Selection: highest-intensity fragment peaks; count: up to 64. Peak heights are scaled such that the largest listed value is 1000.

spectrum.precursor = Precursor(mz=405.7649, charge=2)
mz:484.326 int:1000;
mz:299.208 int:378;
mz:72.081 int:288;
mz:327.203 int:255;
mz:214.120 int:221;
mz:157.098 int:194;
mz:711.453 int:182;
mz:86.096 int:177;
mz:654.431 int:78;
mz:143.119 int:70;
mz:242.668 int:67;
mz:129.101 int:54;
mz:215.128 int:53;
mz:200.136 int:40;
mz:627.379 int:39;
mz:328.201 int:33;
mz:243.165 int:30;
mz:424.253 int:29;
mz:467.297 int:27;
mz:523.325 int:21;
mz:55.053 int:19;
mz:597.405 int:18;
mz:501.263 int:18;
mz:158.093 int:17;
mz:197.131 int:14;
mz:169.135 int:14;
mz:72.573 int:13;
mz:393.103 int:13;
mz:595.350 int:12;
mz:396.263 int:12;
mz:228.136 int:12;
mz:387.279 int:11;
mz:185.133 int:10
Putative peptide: VGGIPVLR
P(correct): 99%
Precursor mass error: +3.6 ppm | Cleavages seen: 6 of 7 | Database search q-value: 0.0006 | Organism: Equus caballus | Observed mass: 809.515 Da
Fragment matches:
72.081  imm V
86.096  imm L/I
129.101  a2
157.098  b2
158.093  y1-NH3
214.120  b3
228.136  internal GGI
242.668  y4++
299.208  y5++
327.203  b4
387.279  y3
396.263  a5
424.253  b5
467.297  y4-NH3
484.326  y4
523.325  b6
597.405  y5
654.431  y6
711.453  y7

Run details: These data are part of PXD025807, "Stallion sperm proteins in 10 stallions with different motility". Sample from Equus caballus. Sample conditions: material: spermatozoa; method: reversed-phase UHPLC, positive ESI, Q-TOF, auto MS/MS, label-free. Digestion: trypsin. Peptide fragmentation: CID.